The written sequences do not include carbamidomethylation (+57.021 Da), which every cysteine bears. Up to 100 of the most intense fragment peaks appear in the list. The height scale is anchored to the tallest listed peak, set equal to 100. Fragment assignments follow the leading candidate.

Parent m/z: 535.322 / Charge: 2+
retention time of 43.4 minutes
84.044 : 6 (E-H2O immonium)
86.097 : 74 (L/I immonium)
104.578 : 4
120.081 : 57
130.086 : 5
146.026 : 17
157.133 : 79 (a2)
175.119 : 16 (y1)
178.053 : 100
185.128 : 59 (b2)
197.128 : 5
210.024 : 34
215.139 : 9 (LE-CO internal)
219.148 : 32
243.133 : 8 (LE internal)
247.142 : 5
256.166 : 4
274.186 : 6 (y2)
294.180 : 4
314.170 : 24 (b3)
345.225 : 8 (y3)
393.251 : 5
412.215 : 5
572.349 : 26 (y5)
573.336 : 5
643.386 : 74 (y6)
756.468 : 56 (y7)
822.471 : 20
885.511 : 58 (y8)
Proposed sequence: ALEIANLAVR
Confidence: 0.99
Not ruled out: none
Share of listed intensity explained: 63%
Bonds covered: 7 of 9
From protein: adenosine deaminase (RAM_04400, A0A9R0NRL8)
Position in protein: 144-153
Precursor neutral mass: 1068.629 Da
Order taken from the database: A1-L2, N6-L7

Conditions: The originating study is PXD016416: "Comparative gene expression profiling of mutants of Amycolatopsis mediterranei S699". Sample origin: Amycolatopsis mediterranei S699. Recorded for this sample: material: cells. Enzyme: trypsin. The instrument was Q Exactive.